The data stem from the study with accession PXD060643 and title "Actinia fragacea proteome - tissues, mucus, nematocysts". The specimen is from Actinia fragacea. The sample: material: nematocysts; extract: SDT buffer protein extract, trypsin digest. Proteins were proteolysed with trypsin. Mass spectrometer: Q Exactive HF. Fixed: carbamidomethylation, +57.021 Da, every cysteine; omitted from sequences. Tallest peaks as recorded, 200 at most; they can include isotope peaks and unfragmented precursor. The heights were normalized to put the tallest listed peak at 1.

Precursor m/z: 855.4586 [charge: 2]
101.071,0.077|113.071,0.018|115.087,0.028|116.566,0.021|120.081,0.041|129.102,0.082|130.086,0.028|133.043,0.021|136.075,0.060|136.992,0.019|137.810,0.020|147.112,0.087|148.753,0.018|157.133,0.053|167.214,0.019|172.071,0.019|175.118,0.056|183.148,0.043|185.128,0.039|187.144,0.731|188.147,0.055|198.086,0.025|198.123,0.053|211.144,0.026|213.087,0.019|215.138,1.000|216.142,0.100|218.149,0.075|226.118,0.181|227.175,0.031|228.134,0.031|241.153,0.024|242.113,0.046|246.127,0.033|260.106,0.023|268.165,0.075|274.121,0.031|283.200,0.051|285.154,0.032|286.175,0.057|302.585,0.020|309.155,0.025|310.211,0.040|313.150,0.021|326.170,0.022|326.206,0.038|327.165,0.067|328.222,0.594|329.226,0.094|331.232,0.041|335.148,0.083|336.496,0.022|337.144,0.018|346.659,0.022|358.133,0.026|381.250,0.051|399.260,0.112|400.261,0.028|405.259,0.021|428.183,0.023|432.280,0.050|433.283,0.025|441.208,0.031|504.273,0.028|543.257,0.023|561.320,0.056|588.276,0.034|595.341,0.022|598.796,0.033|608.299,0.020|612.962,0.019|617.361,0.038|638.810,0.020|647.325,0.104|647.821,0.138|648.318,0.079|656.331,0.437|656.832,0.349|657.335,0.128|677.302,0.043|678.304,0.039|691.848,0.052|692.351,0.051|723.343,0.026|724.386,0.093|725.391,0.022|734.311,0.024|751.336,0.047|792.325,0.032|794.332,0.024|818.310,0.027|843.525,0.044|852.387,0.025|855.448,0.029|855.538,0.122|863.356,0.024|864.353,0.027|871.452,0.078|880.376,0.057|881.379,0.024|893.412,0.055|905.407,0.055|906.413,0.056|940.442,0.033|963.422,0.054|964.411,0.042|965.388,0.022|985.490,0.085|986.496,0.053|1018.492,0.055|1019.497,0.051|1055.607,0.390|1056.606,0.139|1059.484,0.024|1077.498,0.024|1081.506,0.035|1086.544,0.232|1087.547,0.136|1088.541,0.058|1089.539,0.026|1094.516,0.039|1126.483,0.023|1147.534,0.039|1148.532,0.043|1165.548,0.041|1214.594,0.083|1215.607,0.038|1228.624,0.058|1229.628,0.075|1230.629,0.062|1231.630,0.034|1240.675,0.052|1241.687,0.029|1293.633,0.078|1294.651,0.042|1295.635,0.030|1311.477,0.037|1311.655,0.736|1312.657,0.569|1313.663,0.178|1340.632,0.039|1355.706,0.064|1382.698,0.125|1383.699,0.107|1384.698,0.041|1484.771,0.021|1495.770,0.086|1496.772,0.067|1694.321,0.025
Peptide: TILAPQTNFYETLAK (confidence 99%)
Modifications: none
Precursor mass error: -0.5 ppm
Cleavages seen: 13 of 14
Source protein: Protein transport protein Sec24C-like isoform X1 (LOC116297580, A0A6P8IAH2)
Residues: 775-789
Observed mass: 1708.903 Da
Fragment assignments:
mz,ion
147.112,y1
218.149,y2
331.232,y3
432.280,y4
561.320,y5
724.386,y6
871.452,y7
985.490,y8
1086.544,y9
1214.594,y10
1311.655,y11
656.331,y11^2
1382.698,y12
691.848,y12^2
1495.770,y13
215.138,b2
328.222,b3
399.260,b4
129.102,y1-18
130.086,y1-17
598.796,y10-18^2
1293.633,y11-18
647.325,y11-18^2
647.821,y11-17^2
310.211,b3-18
381.250,b4-18
187.144,a2
157.133,int(LA-28)
185.128,int(LA)
198.123,int(PQ-28)
226.118,int(PQ)
227.175,int(IL)
268.165,int(TLA-18)
286.175,int(TLA)
309.155,int(PQT-18)
327.165,int(PQT)
441.208,int(PQTN)
588.276,int(PQTNF)
751.336,int(PQTNFY)
101.071,imm Q
120.081,imm F
136.075,imm Y
188.147,a2+i
216.142,b2+i
329.226,b3+i
400.261,b4+i
433.283,y4+i
648.318,y11-17^2+i
656.832,y11^2+i
657.335,y11^2+2i
692.351,y12^2+i
725.391,y6+i
986.496,y8+i
1087.547,y9+i
1215.607,y10+i
1312.657,y11+i
1313.663,y11+2i
1383.699,y12+i
1384.698,y12+2i
1496.772,y13+i
Probably co-isolated: ASTAGSLM(+15.99)NDEKLPILIDNLDCR, charge 3, m/z 854.76; its peaks: y1 175.118, y2 335.148, y5 677.302, y6 792.325, y7 905.407, y8 1018.492, y10 1228.624